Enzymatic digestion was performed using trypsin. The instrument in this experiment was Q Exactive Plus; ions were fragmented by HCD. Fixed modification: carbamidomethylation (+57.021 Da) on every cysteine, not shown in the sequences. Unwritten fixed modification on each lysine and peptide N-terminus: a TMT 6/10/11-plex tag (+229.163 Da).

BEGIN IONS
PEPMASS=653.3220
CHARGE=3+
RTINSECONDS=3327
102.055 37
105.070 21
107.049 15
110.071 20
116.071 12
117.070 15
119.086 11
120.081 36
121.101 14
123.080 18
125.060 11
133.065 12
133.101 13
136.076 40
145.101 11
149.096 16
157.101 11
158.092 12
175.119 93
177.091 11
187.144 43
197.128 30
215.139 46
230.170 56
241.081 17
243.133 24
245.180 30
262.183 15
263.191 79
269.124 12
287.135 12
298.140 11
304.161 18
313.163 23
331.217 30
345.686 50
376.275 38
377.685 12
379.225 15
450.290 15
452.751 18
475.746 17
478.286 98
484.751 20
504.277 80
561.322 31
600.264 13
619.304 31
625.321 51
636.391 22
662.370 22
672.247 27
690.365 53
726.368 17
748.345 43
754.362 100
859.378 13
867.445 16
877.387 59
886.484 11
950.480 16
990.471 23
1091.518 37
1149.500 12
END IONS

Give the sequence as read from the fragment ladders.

Precursor: m/z 653.3220; charge: 3+; neutral mass: 1956.944 Da.

y ladder as read from the C-terminus, with water plus a proton (19.018) as the base:
y1 175.119: +156.101 = R
y2 304.161: +129.042 = E
y4 504.277: +200.116 = perhaps L/I + S, or T + V (order unknown)
y5 619.304: +115.027 = D
y6 748.345: +129.041 = E
y7 877.387: +129.042 = E
y8 990.471: +113.084 = L/I
y9 1091.518: +101.047 = T
Intact peptide (MH+) less the final y ion: 866.43 = a stretch that the mass alone does not identify

The b series goes from the N-terminus, and its starting value is a proton (1.007):
b1 331.217: +330.210 = T with the terminal +229.16
b2 478.286: +147.069 = F
b3 625.321: +147.035 = M(+15.99)
b4 754.362: +129.041 = E
b5 867.445: +113.083 = L/I

Combined: TFM[Oxidation]ELTLEED{200.116}ER. These steps give only the mass of each gap. Any L could be I.

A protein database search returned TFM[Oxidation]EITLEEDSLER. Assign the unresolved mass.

200.116: SL, 200.116 by calculation
Peptide mass: 1956.955 Da (calculated).

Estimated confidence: very high, 99%
Assigned peaks: 102.055 imm(E); 120.081 imm(F); 158.092 y1-NH3; 175.119 y1; 187.144 int(IT-CO); 197.128 int(IT-H2O); 215.139 int(IT); 230.170 whole tag; 243.133 int(EI); 287.135 y2-NH3; 304.161 y2; 331.217 b1; 450.290 a2; 478.286 b2; 504.277 y4; 561.322 b3-CH4SO; 619.304 y5; 625.321 b3; 690.365 b4-CH4SO; 726.368 a4; 748.345 y6; 754.362 b4; 859.378 y7-H2O; 867.445 b5; 877.387 y7; 950.480 b6-H2O; 990.471 y8; 1091.518 y9